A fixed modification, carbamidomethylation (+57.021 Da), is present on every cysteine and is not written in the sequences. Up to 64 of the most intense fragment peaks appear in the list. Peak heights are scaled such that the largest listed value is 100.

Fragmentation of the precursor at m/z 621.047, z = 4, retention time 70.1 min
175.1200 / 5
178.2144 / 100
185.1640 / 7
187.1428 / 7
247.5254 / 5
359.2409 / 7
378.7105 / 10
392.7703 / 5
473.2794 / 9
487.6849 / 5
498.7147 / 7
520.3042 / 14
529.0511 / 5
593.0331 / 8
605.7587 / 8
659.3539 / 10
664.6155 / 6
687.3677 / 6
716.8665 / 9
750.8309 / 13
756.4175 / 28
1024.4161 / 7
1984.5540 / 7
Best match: ERWGEDNHWICK(gg)PWNLAR
Confidence: 0.90
Also possible: none close
PTMs: a diglycine remnant of ubiquitin on K12; Molecular formula: C110H157N35O30S; Species: Homo sapiens; Neutral mass: 2480.159 Da; Order not fixed by the main ion series: E1-H8, I10-K12, L16-A17
Identified fragments:
175.1200 / 5 y1
178.2144 / 100 n/a
185.1640 / 7 n/a
187.1428 / 7 n/a
247.5254 / 5 n/a
359.2409 / 7 y3
378.7105 / 10 y6^2
392.7703 / 5 n/a
473.2794 / 9 y4
487.6849 / 5 n/a
498.7147 / 7 n/a
520.3042 / 14 n/a
529.0511 / 5 n/a
593.0331 / 8 n/a
605.7587 / 8 b9^2
659.3539 / 10 y5
664.6155 / 6 n/a
687.3677 / 6 n/a
716.8665 / 9 n/a
750.8309 / 13 n/a
756.4175 / 28 y6
1024.4161 / 7 b8
1984.5540 / 7 n/a

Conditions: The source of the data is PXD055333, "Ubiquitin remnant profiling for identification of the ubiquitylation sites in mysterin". This sample is of Homo sapiens origin. Recorded for this sample: strain: HEK293T; material: cells; genotype: mysterin RING finger mutant (H4014N) overexpression; extract: K-ε-GG ubiquitin remnant peptide enrichment. Digestion: trypsin. MS/MS on Orbitrap Fusion Lumos, fragmentation by HCD.